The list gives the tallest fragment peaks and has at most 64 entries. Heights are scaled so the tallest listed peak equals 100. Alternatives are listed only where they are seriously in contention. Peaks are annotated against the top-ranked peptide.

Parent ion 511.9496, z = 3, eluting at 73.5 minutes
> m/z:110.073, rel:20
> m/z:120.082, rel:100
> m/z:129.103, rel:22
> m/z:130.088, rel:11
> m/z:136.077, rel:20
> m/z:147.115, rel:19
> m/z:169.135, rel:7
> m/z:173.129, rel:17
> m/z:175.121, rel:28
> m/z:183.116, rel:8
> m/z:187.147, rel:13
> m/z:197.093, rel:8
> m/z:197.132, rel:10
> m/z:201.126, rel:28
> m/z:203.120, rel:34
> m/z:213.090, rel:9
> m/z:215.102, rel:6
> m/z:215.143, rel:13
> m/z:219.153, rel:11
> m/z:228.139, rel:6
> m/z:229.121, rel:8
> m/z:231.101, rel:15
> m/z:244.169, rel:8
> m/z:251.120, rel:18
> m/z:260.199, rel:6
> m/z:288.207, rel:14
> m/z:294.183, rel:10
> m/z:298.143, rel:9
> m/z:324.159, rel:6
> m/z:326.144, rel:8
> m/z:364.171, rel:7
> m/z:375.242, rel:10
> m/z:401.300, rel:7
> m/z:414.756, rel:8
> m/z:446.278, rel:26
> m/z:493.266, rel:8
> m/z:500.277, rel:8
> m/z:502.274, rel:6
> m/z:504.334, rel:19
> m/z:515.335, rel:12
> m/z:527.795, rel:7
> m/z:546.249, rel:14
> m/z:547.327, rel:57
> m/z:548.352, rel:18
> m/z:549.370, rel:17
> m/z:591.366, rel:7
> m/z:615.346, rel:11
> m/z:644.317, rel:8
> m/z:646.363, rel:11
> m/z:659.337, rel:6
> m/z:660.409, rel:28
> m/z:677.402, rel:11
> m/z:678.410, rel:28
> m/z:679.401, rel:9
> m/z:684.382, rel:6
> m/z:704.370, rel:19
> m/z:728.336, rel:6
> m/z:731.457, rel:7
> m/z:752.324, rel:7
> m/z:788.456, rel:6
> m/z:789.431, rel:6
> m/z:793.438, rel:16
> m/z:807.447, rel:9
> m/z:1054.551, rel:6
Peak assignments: 175.121 -> y1+, 187.147 -> a2+, 197.132 -> b2-H2O+, 215.143 -> b2+, 288.207 -> y2+, 375.242 -> y3+, 446.278 -> y4+, 546.249 -> b5+, 547.327 -> y5+, 659.337 -> b6+, 660.409 -> y6+
Potential peptides: {"ITESDLSQLTASIR": "firm"}
Mods: none; Precursor mass error: +14.6 ppm; Intensity explained: 24%; From protein: Filamin-C (FLNC, Q14315); Position in protein: 1969-1982; Taxon: Homo sapiens

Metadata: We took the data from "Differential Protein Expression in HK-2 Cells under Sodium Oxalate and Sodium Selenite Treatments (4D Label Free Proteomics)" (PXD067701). organism=Homo sapiens. Conditions of this sample: strain: HK-2; material: cells. Enzyme: trypsin. Tandem mass spectra were obtained on Q Exactive by means of HCD fragmentation.